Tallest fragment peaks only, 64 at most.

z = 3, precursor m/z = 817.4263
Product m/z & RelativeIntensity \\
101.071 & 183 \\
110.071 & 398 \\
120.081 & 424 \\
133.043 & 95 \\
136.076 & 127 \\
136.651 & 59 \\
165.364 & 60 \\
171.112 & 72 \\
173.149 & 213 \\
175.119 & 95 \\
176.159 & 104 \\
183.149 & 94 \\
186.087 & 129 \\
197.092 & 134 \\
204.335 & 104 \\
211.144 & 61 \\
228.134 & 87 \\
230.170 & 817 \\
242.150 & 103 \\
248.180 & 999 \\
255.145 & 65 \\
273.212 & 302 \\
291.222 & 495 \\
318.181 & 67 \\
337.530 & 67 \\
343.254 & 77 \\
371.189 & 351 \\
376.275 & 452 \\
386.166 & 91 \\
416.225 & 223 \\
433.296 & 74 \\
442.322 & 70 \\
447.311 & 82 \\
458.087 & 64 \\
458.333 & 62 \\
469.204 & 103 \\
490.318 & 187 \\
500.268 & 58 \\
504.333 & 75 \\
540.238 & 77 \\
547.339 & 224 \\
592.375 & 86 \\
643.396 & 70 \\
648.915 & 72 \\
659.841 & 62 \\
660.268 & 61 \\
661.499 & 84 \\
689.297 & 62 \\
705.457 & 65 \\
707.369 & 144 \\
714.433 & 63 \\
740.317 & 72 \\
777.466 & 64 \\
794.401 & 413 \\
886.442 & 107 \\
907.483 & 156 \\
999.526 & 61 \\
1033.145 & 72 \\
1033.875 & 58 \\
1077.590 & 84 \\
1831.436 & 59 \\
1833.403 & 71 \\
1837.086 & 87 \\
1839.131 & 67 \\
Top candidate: [Acetyl]-TANGTAEAVQIQFGLISC[Carbamidomethyl]GNK[TMT6plex], very likely
Calculated mass: 2449.2474 Da | Explained intensity: 42% | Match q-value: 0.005 | Protein: Fascin (Fscn1, Q61553) | Protein positions: 2-22 | Organism: Mus musculus | Neutral mass: 2449.257 Da | Order taken from the database: T1-G4, T5-F13, G14-L15
Explained peaks:
101.071,immonium Q
120.081,immonium F
133.043,immonium C(cam)
197.092,b2-H2O
230.170,whole tag
318.181,internal FGL
371.189,internal AEAV
376.275,y1
386.166,b4
469.204,b5-H2O
490.318,y2
540.238,b6-H2O
547.339,y3
707.369,y4
740.317,b8-H2O
794.401,y5
907.483,y6
1077.590,y8

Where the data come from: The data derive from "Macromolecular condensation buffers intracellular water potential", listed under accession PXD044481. Species: Mus musculus. Lysis in urea, Lys-C/trypsin digestion, TMT10plex labelling, pooled, basic pH reverse-phase fractionation into 18 fractions, nanoLC-MS/MS on Q Exactive Plus, data-dependent acquisition. Experimental condition: material: primary lung fibroblasts; tmt channels: control, hypoosmotic, hyperosmotic, low temperature, high temperature (duplicates) mixed in one run. The proteins underwent trypsin digestion. Spectra were acquired by HCD fragmentation.